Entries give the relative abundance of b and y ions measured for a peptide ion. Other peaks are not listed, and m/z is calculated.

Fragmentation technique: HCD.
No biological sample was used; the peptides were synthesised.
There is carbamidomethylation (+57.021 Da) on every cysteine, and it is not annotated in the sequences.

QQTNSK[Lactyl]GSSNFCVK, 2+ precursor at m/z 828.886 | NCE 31
147.113/100.0 "y1"
246.181/51.0 "y2"
257.124/83.3 "b2"
358.172/26.9 "b3"
421.197/1.6 "y7 2+"
452.212/1.1 "b8 2+"
472.215/6.9 "b4"
559.247/13.2 "b5"
667.323/0.5 "y5"
754.355/0.7 "y6"
759.363/1.2 "b6"
764.857/1.3 "y13 2+"
816.385/3.4 "b7"
898.409/42.6 "y8"

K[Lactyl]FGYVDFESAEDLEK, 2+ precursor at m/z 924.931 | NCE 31
147.113/14.6 "y1"
276.155/9.3 "y2"
348.192/61.9 "b2"
389.239/13.8 "y3"
405.213/100.0 "b3"
504.266/40.6 "y4"
568.277/20.7 "b4"
633.309/20.2 "y5"
667.345/5.5 "b5"
704.346/14.7 "y6"
782.372/2.3 "b6"
791.378/33.4 "y7"
920.421/20.6 "y8"
1058.483/0.8 "b8"
1067.489/36.5 "y9"
1182.516/60.3 "y10"
1216.552/0.9 "b10"
1281.584/41.7 "y11"
1345.595/0.3 "b11"
1444.648/6.4 "y12"
1460.622/1.6 "b12"
1501.669/52.0 "y13"
1648.738/3.6 "y14"

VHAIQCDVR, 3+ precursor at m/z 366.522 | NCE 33
175.119/38.1 "y1"
237.135/64.5 "b2"
274.187/100.0 "y2"
308.172/91.4 "b3"
389.214/27.0 "y3"
421.256/18.5 "b4"
549.245/18.0 "y4"
549.314/3.9 "b5"